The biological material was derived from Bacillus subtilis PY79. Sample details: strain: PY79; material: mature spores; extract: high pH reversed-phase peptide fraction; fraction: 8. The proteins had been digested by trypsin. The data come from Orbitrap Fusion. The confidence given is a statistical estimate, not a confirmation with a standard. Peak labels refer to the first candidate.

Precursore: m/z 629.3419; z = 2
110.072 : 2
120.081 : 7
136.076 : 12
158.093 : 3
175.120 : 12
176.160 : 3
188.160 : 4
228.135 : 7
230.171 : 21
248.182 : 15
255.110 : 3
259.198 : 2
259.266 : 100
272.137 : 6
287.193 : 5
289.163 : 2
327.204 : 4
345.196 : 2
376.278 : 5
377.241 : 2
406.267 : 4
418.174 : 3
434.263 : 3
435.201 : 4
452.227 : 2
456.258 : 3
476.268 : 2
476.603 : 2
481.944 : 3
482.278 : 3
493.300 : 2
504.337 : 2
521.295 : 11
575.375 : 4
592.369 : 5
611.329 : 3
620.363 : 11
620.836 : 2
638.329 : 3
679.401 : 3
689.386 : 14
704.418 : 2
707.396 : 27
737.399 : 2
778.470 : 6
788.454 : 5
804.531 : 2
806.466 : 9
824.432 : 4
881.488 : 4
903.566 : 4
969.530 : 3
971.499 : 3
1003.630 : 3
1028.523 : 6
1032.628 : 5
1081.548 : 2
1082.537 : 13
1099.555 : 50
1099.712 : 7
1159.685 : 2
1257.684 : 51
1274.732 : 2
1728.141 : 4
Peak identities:
m/z 1257.684: parent
m/z 707.396: b(5)
m/z 230.171: whole tag
m/z 689.386: b(5)-H2O
m/z 136.076: Imm-Y
m/z 175.120: y(1)
m/z 521.295: b(3)
m/z 620.363: b(4)
m/z 806.466: b(6)
m/z 120.081: Imm-F
m/z 778.470: a(6)
m/z 272.137: y(2)-NH3
m/z 788.454: b(6)-H2O
m/z 592.369: a(4)
m/z 287.193: b(1)
m/z 824.432: y(7)
m/z 435.201: y(3)-NH3
m/z 406.267: a(2)
m/z 434.263: b(2)
m/z 679.401: a(5)
m/z 971.499: y(8)
m/z 638.329: y(5)
m/z 158.093: y(1)-NH3
m/z 969.530: b(7)
m/z 737.399: y(6)
m/z 452.227: y(3)
m/z 259.198: a(1)
m/z 493.300: a(3)
m/z 289.163: y(2)
m/z 620.836: parent-NH3^2+
Possible peptides: {"[+229.1629]-GFSVSVYNR": "99%"}
Modifications: a TMT 6/10/11-plex tag on the N-terminus | Molecular formula: C54[13C]4H89N14[15N]O16 | Calculated mass: 1256.6716 Da | Mass error: -1.9 ppm | Intensity explained: 47% | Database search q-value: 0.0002 | Source protein: 6-phosphogluconate dehydrogenase, NADP(+)-dependent, decarboxylating (gndA, P80859) | Protein positions: 26-34 | Protein's organism: Bacillus subtilis | Observed mass: 1256.669 Da | Order not shown by the fragments: none